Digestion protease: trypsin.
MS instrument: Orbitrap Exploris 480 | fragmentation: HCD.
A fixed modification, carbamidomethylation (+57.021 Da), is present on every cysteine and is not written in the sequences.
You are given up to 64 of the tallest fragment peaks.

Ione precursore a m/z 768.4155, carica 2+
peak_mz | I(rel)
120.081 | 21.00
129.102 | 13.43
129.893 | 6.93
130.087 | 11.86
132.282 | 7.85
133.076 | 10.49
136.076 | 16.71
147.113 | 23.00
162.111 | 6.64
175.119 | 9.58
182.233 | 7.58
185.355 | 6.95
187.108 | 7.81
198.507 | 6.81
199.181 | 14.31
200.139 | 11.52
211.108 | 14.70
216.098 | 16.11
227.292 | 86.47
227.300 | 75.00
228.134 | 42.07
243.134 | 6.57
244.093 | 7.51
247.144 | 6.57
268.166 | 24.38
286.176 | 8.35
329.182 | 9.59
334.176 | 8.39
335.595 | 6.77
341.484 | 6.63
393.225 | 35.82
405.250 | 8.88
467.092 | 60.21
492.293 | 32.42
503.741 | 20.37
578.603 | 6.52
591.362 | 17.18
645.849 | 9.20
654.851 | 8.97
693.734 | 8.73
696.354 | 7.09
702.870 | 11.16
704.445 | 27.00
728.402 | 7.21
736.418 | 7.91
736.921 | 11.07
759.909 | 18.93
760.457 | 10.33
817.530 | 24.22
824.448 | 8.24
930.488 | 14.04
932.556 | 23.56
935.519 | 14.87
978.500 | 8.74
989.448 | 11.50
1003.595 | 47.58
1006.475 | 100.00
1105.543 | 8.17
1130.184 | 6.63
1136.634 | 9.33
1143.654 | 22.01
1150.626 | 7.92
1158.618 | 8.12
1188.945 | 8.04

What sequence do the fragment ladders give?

The precursor ion (m/z 768.4155, charge 2+) has a neutral mass of 1534.816 Da.

y fragments, read from the C-terminus, starting with one water and one proton (19.018):
y1 175.119: +156.101 = R
y3 393.225: +218.106 = a gap that could be A + F
y4 492.293: +99.068 = V
y5 591.362: +99.069 = V
y6 704.445: +113.083 = L/I
y7 817.530: +113.085 = L/I
y8 932.556: +115.026 = D
y9 1003.595: +71.039 = A
y10 1150.626: +147.031 = M(+15.99)
The whole peptide (MH+) lies 385.20 above the last y ion, matching an unread stretch

b series | from N-terminus | start H+ (1.007):
b2 228.134: +227.127 = a gap that could be A + R, or L/I + N, or Q + V
b3 329.182: +101.048 = T

Across the two ladders, b 329.182 to the complement of y 1150.626: 57.02 = G

Result: {227.127}TGM[Oxidation]ADLLVV{218.106}R, incomplete where a mass is shown. Read L as L or I.

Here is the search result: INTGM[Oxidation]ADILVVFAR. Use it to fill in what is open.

227.127 Da is IN, whose residues add up to 227.127.
218.106 Da is FA, whose residues add up to 218.106.
Total: 1534.818 Da calculated, 1534.816 Da from the precursor.

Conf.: 0.99
Identified fragments: immonium F = 120.081; y1 = 175.119; a2 = 200.139; b2-NH3 = 211.108; b2 = 228.134; b3 = 329.182; y3 = 393.225; y4 = 492.293; y5 = 591.362; y12-H2O^2+ = 645.849; y12^2+ = 654.851; y13-H2O^2+ = 702.870; y6 = 704.445; p-CH4SO^2+ = 736.418; p-CH4SO^2+ iso1 = 736.921; p-NH3^2+ = 759.909; y7 = 817.530; y8 = 932.556; y9 = 1003.595; y11-CH4SO = 1143.654; y10 = 1150.626